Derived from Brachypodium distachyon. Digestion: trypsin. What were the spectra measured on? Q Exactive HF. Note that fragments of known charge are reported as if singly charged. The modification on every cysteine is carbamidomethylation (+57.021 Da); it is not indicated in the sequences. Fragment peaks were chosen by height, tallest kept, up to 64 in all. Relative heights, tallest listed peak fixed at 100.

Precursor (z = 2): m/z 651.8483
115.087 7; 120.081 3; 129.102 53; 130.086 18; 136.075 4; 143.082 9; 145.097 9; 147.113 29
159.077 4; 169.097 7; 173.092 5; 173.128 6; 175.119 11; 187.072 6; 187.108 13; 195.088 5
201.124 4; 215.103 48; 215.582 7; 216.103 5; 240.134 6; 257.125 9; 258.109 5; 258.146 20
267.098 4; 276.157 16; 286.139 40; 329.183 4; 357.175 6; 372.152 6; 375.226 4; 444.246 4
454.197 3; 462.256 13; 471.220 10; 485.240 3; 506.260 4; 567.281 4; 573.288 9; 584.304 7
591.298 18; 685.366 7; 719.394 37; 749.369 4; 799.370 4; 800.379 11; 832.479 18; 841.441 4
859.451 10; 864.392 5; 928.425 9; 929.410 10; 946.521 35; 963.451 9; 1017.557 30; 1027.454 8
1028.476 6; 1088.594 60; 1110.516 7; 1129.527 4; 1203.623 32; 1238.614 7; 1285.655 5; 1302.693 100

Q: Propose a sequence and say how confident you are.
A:
1. VDAANIKESVEK 0.99

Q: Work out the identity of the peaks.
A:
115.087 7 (int. AA-CO); 120.081 3 (none); 129.102 53 (y(1)-H2O); 130.086 18 (y(1)-NH3); 136.075 4 (none); 143.082 9 (int. AA); 145.097 9 (none); 147.113 29 (y(1))
159.077 4 (int. DA-CO); 169.097 7 (none); 173.092 5 (none); 173.128 6 (none); 175.119 11 (none); 187.072 6 (int. DA); 187.108 13 (a(2)); 195.088 5 (none)
201.124 4 (none); 215.103 48 (b(2)); 215.582 7 (none); 216.103 5 (none); 240.134 6 (none); 257.125 9 (int. AAN); 258.109 5 (int. DAA); 258.146 20 (a(3))
267.098 4 (none); 276.157 16 (y(2)); 286.139 40 (b(3)); 329.183 4 (a(4)); 357.175 6 (b(4)); 372.152 6 (int. DAAN); 375.226 4 (y(3)); 444.246 4 (y(4)-H2O)
454.197 3 (b(5)-NH3); 462.256 13 (y(4)); 471.220 10 (b(5)); 485.240 3 (none); 506.260 4 (none); 567.281 4 (b(6)-NH3); 573.288 9 (y(5)-H2O); 584.304 7 (b(6))
591.298 18 (y(5)); 685.366 7 (none); 719.394 37 (y(6)); 749.369 4 (none); 799.370 4 (none); 800.379 11 (none); 832.479 18 (y(7)); 841.441 4 (b(8))
859.451 10 (none); 864.392 5 (none); 928.425 9 (none); 929.410 10 (none); 946.521 35 (y(8)); 963.451 9 (none); 1017.557 30 (y(9)); 1027.454 8 (none)
1028.476 6 (none); 1088.594 60 (y(10)); 1110.516 7 (none); 1129.527 4 (none); 1203.623 32 (y(11)); 1238.614 7 (none); 1285.655 5 (none); 1302.693 100 (prec)

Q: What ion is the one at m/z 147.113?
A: For m/z 147.113, the assignment is y(1): the last residue (K), charge 1+.

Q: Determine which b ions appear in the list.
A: b2, b3, b4, b5, b6 and b8.

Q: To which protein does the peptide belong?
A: NADP-dependent oxidoreductase domain-containing protein (LOC100830287, I1GQB3), residues 154 to 165 (shared; other genes: 1).

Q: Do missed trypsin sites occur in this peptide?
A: It contains 1, located after K7.